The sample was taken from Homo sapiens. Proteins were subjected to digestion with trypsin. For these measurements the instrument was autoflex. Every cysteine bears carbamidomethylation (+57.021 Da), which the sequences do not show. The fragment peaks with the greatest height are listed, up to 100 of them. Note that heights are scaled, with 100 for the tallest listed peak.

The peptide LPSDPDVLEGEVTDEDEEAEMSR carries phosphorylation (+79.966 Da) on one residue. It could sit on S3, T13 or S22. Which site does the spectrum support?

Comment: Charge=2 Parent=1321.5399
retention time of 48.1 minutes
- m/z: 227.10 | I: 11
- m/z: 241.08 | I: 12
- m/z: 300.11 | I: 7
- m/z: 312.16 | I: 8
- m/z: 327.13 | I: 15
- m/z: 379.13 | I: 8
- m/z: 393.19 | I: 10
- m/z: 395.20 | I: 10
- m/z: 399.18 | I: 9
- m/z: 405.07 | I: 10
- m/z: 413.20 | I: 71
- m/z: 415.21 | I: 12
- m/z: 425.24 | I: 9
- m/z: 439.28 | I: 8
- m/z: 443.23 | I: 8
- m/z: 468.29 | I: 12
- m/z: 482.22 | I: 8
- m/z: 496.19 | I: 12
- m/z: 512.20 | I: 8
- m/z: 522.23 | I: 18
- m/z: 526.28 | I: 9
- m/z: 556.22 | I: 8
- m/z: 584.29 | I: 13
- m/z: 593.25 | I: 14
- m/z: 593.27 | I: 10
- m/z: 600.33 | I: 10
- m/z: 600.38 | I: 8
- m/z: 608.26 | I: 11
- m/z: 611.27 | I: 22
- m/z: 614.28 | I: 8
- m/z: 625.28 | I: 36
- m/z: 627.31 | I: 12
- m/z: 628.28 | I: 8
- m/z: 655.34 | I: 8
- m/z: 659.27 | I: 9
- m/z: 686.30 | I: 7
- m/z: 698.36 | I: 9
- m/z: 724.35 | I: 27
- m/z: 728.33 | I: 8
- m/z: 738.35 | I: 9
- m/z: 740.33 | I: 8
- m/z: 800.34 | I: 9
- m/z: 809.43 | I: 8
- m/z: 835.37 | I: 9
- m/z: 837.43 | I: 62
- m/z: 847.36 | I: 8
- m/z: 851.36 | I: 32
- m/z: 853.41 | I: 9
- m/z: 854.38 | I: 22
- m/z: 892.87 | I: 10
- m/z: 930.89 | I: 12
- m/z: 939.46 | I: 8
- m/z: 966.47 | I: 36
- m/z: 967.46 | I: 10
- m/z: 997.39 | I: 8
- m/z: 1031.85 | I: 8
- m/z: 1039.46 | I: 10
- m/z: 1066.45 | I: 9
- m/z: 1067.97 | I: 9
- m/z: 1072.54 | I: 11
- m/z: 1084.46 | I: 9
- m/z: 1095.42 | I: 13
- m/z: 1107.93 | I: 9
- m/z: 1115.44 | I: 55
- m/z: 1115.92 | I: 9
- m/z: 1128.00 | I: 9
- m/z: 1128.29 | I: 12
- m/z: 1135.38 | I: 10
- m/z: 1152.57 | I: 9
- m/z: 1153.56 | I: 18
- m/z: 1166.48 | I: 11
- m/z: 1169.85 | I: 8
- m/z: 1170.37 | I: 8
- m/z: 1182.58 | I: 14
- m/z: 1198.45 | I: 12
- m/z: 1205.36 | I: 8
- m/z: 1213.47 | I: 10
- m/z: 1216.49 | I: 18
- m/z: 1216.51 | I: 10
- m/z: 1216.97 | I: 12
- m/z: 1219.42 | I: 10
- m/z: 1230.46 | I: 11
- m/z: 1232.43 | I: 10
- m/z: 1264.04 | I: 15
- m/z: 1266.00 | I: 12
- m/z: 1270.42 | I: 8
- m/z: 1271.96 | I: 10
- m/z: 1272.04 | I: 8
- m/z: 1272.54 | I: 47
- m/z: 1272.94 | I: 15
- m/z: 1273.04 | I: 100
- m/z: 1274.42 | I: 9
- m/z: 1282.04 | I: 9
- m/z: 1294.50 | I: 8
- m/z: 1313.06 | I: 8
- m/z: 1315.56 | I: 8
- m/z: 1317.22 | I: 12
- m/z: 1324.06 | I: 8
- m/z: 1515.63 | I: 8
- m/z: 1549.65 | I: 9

The site turns out to be T13: LPSDPDVLEGEVT[Phospho]DEDEEAEMSR. Checked against y4 at 522.23, y7 at 851.36 and y9 at 1095.42: T13 fits, no fit for S22. On the basis of b4 at 413.20, b8 at 837.43 and y19(2+) at 1115.44, the site that fits is T13, not S3.

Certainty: secure, 98%
Annotated peaks: 393.19 (y3), 413.20 (b4), 522.23 (y4), 593.27 (y5), 611.27 (internal PSDPDV), 625.28 (b6), 724.35 (b7), 837.43 (b8), 851.36 (y7), 966.47 (b9), 1066.45 (y19-H3PO4(2+)), 1095.42 (y9), 1115.44 (y19(2+)), 1272.54 (precursor-H3PO4(2+)), 1273.04 (precursor-H3PO4(2+) iso1)